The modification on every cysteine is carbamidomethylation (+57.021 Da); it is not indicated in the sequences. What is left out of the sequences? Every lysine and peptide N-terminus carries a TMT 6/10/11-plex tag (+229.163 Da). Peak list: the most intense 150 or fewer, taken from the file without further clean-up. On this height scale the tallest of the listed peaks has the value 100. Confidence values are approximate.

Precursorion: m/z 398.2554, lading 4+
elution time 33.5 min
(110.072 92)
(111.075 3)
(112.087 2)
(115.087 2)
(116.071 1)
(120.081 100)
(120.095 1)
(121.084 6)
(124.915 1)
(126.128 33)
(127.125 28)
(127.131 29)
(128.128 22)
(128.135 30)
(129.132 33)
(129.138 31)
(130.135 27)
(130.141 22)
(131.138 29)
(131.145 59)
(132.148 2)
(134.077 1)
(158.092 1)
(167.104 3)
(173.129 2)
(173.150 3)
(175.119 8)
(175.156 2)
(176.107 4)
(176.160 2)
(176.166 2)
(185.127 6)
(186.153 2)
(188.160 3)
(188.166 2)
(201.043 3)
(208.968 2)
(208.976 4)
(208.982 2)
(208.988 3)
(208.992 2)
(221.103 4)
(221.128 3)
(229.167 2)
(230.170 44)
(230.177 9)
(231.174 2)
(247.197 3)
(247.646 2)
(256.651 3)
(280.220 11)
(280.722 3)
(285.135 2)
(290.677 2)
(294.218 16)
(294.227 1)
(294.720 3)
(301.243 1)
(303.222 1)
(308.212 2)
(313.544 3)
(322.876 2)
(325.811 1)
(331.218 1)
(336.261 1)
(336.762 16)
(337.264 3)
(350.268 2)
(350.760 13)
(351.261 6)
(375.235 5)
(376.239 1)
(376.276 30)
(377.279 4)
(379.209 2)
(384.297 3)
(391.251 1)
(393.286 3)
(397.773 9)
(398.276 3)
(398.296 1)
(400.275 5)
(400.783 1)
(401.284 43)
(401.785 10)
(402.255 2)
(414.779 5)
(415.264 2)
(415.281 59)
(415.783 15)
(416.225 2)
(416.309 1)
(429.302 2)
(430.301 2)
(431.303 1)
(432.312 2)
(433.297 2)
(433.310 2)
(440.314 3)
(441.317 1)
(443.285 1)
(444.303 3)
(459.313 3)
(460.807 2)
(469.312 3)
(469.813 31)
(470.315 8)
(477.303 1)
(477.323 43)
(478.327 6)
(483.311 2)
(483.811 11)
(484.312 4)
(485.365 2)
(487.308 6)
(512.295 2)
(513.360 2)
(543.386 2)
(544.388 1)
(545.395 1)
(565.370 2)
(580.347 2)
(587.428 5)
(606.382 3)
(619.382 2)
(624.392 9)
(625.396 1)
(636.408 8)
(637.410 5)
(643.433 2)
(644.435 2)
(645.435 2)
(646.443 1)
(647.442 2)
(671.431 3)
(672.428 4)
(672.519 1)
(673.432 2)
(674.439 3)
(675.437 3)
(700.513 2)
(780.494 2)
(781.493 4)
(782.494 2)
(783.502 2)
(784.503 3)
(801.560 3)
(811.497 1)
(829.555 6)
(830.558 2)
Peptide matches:
#1 KLEHFTK - almost certain, 99%
Modified residues: only the fixed ones | Elemental formula: C66[13C]12H127N14[15N]3O17 | Precursor mass error: +1.0 ppm | Intensity explained: 69% | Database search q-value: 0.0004 | Source protein: F-actin-uncapping protein LRRC16A (CARMIL1, Q5VZK9) | Residues: 981-987 | Taxon: Homo sapiens
Fragment annotation: {"110.07": "Imm-H", "111.08": "Imm-H isotope", "120.08": "Imm-F", "121.08": "Imm-F isotope", "126.13": "reporter", "127.13": "reporter", "127.13": "reporter", "128.13": "reporter", "128.14": "reporter", "129.13": "reporter", "129.14": "reporter", "130.14": "reporter", "130.14": "reporter", "131.14": "reporter", "131.15": "reporter", "132.15": "reporter isotope", "230.17": "whole tag", "231.17": "whole tag isotope", "285.14": "internal HF", "294.22": "b1++", "294.72": "b1++ isotope", "322.88": "b4+++", "350.76": "b2++", "351.26": "b2++ isotope", "376.28": "y1", "377.28": "y1 isotope", "415.28": "b3++", "415.78": "b3++ isotope", "459.31": "y2-H2O", "477.32": "y2", "478.33": "y2 isotope", "483.81": "b4++", "484.31": "b4++ isotope", "587.43": "b1", "606.38": "y3-H2O", "624.39": "y3", "625.40": "y3 isotope", "672.52": "a2", "700.51": "b2", "801.56": "a3", "829.56": "b3", "830.56": "b3 isotope"}

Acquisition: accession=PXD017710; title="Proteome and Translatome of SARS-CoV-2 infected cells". The analysed material came from Homo sapiens. Sample details: run type: fraction series; material: cells; fraction: 7. The proteins had been digested by trypsin. Mass spectrometer: Q Exactive HF. Fragmentation method: HCD.